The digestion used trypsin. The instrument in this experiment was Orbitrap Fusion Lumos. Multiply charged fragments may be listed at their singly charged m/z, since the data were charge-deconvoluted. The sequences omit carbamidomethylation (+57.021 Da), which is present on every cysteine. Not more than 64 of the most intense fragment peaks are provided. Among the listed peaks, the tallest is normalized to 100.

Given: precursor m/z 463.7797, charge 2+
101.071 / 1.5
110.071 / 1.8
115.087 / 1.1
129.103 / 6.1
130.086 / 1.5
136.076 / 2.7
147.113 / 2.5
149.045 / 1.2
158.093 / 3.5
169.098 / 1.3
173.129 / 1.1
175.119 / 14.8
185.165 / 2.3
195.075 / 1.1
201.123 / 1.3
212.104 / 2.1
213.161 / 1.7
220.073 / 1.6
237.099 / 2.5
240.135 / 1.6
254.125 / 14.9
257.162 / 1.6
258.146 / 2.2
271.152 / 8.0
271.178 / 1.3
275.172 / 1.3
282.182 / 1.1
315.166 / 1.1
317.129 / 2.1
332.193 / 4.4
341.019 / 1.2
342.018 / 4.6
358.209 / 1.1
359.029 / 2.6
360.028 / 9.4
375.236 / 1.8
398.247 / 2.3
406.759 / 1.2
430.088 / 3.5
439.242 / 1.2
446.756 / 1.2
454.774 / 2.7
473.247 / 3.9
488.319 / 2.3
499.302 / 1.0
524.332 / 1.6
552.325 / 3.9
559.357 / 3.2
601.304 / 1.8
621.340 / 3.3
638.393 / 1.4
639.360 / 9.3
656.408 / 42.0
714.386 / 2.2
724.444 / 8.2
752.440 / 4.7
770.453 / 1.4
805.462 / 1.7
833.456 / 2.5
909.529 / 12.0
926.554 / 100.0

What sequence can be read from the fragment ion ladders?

For the precursor at m/z 463.7797 in charge state 2+, the neutral mass is 925.545 Da.

Beginning at water plus a proton (19.018), read the y ions from the C-terminus:
y1 175.119: +156.101 = R
y3 375.236: +200.117 = maybe L/I + S, or T + V; order not shown
y4 488.319: +113.083 = L/I
y5 559.357: +71.038 = A
y6 656.408: +97.051 = P
MH+ minus the last y ion: 270.14 = maybe N + R; order not shown

b ladder, read from the N-terminal end, beginning with a proton (1.007):
b2 271.152: +270.145 = maybe N + R; order not shown
b4 439.242: +168.090 = maybe A + P; order not shown
b5 552.325: +113.083 = L/I
b6 639.360: +87.035 = S
b7 752.440: +113.080 = L/I
From the last b ion up to MH+ less water: 156.10 = R

Together the steps give (270.145 Da)PALSLR, with each open stretch written as its mass. Leu and Ile weigh the same, so both are written L.

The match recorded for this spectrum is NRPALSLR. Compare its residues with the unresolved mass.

- NR: calculated 270.144, observed 270.145
The peptide's calculated mass is 925.546 Da.

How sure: 99%
Peak annotations: y1-NH3+ 158.093 | y1+ 175.119 | b2-NH3+ 254.125 | b2+ 271.152 | y2-NH3+ 271.178 | int. PAL 282.182 | y3-NH3+ 358.209 | y3+ 375.236 | y7-NH3++ 398.247 | y7++ 406.759 | b4+ 439.242 | prec-H2O++ 454.774 | y4+ 488.319 | a5+ 524.332 | b5+ 552.325 | y5+ 559.357 | y6-H2O+ 638.393 | b6+ 639.360 | y6+ 656.408 | a7+ 724.444 | b7+ 752.440 | prec+ 926.554